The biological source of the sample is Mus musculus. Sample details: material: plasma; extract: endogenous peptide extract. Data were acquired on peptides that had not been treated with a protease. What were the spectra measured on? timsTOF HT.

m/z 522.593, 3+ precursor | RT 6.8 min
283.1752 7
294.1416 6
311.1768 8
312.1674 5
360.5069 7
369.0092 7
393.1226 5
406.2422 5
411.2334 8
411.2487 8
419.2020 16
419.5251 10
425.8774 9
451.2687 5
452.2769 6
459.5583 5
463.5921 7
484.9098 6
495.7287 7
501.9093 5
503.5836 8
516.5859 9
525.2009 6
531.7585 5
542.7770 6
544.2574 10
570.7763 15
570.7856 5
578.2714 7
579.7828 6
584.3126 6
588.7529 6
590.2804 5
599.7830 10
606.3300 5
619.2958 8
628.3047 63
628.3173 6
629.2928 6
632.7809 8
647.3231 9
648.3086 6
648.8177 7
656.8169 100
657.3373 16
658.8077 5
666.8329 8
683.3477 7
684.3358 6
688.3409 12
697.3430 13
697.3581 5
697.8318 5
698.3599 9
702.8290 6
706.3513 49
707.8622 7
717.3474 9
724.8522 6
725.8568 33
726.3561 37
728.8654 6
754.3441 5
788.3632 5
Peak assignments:
788.3632 → y8
544.2574 → y11^2
579.7828 → y12^2
628.3047 → y13^2
656.8169 → y14^2
706.3513 → y15^2
503.5836 → y16^3
311.1768 → b4
697.3430 → b15^2
725.8568 → b16^2
570.7763 → y12-H2O^2
619.2958 → y13-H2O^2
648.3086 → y14-NH3^2
697.8318 → y15-NH3^2
688.3409 → b15-H2O^2
717.3474 → b16-NH3^2
283.1752 → a4
516.5859 → prec-H2O^3
726.3561 → b16^2 M+1
Best hit: GPVGPAGKNGDRGETGP
Reliability: very strong
Modifications: none; Formula: C64H104N22O24; Calculated mass: 1564.7594 Da; Intensity explained: 57%; Bond coverage: 9 of 16; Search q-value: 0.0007; Protein match: Collagen alpha-1(I) chain (Col1a1, P11087); Observed mass: 1564.757 Da; Order not shown by the fragments: G7-N9, G10-T15